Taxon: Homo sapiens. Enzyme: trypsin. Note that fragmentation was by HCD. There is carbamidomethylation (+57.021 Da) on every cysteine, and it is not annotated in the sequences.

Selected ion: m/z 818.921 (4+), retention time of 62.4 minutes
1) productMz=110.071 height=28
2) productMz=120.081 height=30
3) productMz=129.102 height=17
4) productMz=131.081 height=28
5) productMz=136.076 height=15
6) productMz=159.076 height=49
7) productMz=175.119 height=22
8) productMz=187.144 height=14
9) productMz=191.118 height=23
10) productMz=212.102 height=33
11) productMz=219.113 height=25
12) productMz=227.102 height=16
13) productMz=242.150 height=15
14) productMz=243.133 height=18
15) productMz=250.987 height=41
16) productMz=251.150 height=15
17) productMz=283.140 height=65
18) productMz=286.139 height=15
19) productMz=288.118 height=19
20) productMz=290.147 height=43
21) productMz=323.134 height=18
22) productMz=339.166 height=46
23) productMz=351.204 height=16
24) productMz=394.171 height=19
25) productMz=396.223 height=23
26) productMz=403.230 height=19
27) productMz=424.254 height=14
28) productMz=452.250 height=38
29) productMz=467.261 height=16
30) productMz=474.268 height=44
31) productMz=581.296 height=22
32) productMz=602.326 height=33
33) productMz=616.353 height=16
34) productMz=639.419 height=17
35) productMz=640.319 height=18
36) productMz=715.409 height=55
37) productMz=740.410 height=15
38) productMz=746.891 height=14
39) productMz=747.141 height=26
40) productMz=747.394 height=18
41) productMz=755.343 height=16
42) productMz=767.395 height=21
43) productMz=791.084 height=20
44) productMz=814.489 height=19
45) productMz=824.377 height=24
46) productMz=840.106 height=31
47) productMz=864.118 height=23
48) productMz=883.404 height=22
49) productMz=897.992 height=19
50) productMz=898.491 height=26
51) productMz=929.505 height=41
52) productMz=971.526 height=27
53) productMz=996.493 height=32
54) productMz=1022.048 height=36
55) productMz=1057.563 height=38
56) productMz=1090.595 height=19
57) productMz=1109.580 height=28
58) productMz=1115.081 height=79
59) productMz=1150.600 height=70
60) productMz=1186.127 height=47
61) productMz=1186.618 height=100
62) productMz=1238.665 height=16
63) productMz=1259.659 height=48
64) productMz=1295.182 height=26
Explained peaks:
y1: 175.119
y5: 616.353
y15^2: 897.992
y16^2: 971.526
y17^2: 1022.048
y19^2: 1115.081
y20^2: 1150.600
y20^3: 767.395
y21^2: 1186.127
y21^3: 791.084
y22^2: 1259.659
y22^3: 840.106
y23^2: 1295.182
y27^4: 746.891
b2: 159.076
b3: 288.118
a2: 131.081
internal PNA: 283.140
internal PNAL: 396.223
internal PNALA: 467.261
imm H: 110.071
imm F: 120.081
y27^4 iso1: 747.141
y27^4 iso2: 747.394
y15^2 iso1: 898.491
Best candidate: SAEPNALAFAAGETFLVLERSSAHWWLAAR at M+1
ID confidence: fairly confident
Not ruled out: none close
Theoretical neutral mass: 3270.6574 Da
Matched intensity: 44%
Backbone bonds with an ion: 12 of 29
From protein: NCK-interacting protein with SH3 domain (NCKIPSD, Q9NZQ3)
Protein positions: 10-39
Organism: Homo sapiens
Order not shown by the fragments: S1-A2, P4-L7, G12-E13, L16-W25, W26-A29